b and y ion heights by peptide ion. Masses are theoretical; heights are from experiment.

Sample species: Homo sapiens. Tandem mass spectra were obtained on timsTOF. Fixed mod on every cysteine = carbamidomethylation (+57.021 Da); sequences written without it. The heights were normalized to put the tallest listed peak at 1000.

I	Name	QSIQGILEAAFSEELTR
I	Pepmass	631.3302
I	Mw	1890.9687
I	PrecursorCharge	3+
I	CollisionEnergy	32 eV
#m/e, height, label
389.25, 769, y3
441.22, 1000, y7 2+
514.26, 333, b5
627.35, 803, b6
633.32, 778, y11 2+
734.37, 427, y6
740.43, 812, b7
869.47, 624, b8
881.44, 521, y7
882.46, 444, y16 2+
940.51, 649, b9
952.47, 308, y8
1011.55, 726, b10
1023.51, 889, y9
1152.55, 496, y10

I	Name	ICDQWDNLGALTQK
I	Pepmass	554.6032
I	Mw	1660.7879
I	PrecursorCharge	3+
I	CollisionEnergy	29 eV
#m/e, height, label
274.12, 412, b2
275.17, 257, y2
376.22, 283, y3
389.15, 341, b3
489.30, 518, y4
517.21, 540, b4
560.34, 332, y5
573.30, 274, y10 2+
617.36, 1000, y6
703.29, 327, b5
730.45, 394, y7
818.31, 381, b6
844.49, 248, y8
932.36, 155, b7
959.52, 164, y9
1102.46, 186, b9
1145.59, 155, y10
1173.50, 288, b10

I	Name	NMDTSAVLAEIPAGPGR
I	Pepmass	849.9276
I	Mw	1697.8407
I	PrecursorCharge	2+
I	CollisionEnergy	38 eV
#m/e, height, label
246.09, 638, b2
361.12, 394, b3
386.21, 321, y4
457.25, 301, y5
462.17, 382, b4
549.20, 289, b5
554.30, 1000, y6
620.23, 345, b6
667.39, 146, y7
719.30, 447, b7
796.43, 203, y8
832.39, 215, b8
867.47, 468, y9
903.42, 313, b9
980.55, 468, y10
1032.47, 305, b10
1079.62, 171, y11
1145.55, 175, b11
1150.66, 358, y12
1237.69, 191, y13
1338.74, 203, y14

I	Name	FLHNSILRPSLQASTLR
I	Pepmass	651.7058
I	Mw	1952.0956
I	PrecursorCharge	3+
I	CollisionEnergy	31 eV
#m/e, height, label
288.20, 251, y2
389.25, 452, y3
398.22, 448, b3
491.29, 1000, b8 2+
512.26, 205, b4
547.32, 166, y5
599.29, 317, b5
621.37, 347, y11 2+
675.38, 220, y6
677.91, 814, y12 2+
703.90, 533, b12 2+
712.38, 251, b6
721.43, 359, y13 2+
778.45, 575, y14 2+
788.46, 216, y7
825.46, 290, b7
846.98, 305, y15 2+
875.49, 147, y8
972.55, 259, y9
981.56, 178, b8

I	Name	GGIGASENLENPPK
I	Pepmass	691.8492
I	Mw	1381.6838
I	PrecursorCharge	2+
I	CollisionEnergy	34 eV
#m/e, height, label
285.16, 1000, b4
341.22, 669, y3
356.19, 669, b5
443.22, 537, b6
455.26, 618, y4
572.27, 323, b7
584.30, 279, y5
686.31, 346, b8
697.39, 228, y6
799.39, 353, b9
811.43, 323, y7
928.44, 265, b10
940.47, 302, y8
1027.51, 265, y9
1042.48, 522, b11
1098.54, 441, y10
1139.53, 640, b12
1155.56, 507, y11
1236.59, 382, b13

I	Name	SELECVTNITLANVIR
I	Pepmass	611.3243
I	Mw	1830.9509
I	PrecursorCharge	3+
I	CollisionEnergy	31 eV
#m/e, height, label
387.27, 361, y3
501.31, 660, y4
572.35, 613, y5
619.24, 225, b5
685.44, 785, y6
718.31, 162, b6
786.48, 1000, y7
819.36, 236, b7
899.57, 597, y8
933.40, 319, b8
1013.61, 173, y9
1046.48, 502, b9
1114.66, 194, y10
1373.76, 251, y12

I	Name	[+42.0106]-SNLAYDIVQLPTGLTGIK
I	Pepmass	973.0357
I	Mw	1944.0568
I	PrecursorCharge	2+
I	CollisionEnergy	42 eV
#m/e, height, label
244.09, 263, b2
317.22, 420, y3
357.18, 471, b3
418.27, 180, y4
428.21, 482, b4
531.35, 286, y5
588.37, 420, y6
591.28, 439, b5
706.30, 518, b6
786.47, 1000, y8
819.39, 325, b7
899.56, 110, y9
918.46, 247, b8
1027.61, 376, y10
1046.52, 392, b9
1126.68, 224, y11
1159.60, 263, b10
1239.77, 235, y12
1354.79, 235, y13
1517.86, 165, y14
1588.89, 122, y15

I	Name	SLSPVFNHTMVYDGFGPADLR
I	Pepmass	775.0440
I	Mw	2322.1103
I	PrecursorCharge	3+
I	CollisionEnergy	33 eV
#m/e, height, label
201.12, 177, b2
286.16, 518, y5 2+
288.16, 276, b3
288.20, 935, y2
314.67, 847, y6 2+
388.21, 1000, y7 2+
403.23, 477, y3
416.72, 206, y8 2+
474.23, 665, y9 2+
474.27, 994, y4
555.76, 429, y10 2+
557.77, 682, b10 2+
571.32, 571, y5
607.31, 923, b11 2+
628.34, 865, y6
631.34, 523, b6
688.84, 394, b12 2+
746.35, 465, b13 2+
775.41, 276, y7
832.43, 271, y8
848.40, 400, b15 2+
920.43, 206, y16 2+
947.46, 206, y9
969.96, 518, y17 2+
983.49, 282, b9
1018.46, 282, b19 2+
1018.49, 571, y18 2+
1062.00, 847, y19 2+
1110.52, 365, y10
1114.54, 282, b10
1209.59, 218, y11
1213.60, 482, b11
1340.63, 159, y12
1376.67, 229, b12
1441.68, 235, y13

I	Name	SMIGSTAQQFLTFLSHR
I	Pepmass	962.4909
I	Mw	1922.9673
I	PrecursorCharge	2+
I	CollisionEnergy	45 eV
#m/e, height, label
332.16, 194, b3
399.21, 1000, y3
577.27, 542, b6
648.30, 357, b7
760.41, 233, y6
873.49, 822, y7
904.42, 520, b9
1148.62, 582, y9
1276.68, 202, y10
1347.72, 488, y11
1448.76, 372, y12

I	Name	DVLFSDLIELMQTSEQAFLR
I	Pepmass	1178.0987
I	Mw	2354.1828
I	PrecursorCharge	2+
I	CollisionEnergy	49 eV
#m/e, height, label
435.27, 674, y3
506.31, 717, y4
677.31, 674, b6
790.40, 1000, b7
1079.55, 522, y9
1145.61, 913, b10
1210.59, 402, y10